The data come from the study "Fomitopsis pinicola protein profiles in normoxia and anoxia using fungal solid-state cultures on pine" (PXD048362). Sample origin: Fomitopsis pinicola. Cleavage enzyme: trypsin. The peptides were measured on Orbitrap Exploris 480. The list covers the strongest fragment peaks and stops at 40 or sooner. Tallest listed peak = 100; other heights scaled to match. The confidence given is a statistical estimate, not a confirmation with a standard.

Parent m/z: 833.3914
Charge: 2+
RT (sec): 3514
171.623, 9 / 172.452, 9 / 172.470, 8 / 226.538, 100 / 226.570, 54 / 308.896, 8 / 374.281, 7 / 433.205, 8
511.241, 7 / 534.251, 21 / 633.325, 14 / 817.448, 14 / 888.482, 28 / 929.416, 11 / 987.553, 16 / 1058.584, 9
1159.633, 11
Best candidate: DSSGC[+57.0215]TAVAALVTNDGK
Estimated confidence: confident
Modified residues: carbamidomethylation on C5 | Calculated monoisotopic mass: 1664.7676 Da | Explained intensity: 37% | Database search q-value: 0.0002 | Source protein: protein-serine/threonine phosphatase (FOMPIDRAFT_1021536, S8FVX8) | Measured neutral mass: 1664.768 Da | Order taken from the database: D1-C5, A10-L11, N14-K17
Fragment annotation: 433.205 [y4]; 534.251 [y5]; 633.325 [y6]; 817.448 [y8]; 888.482 [y9]; 987.553 [y10]; 1058.584 [y11]; 1159.633 [y12]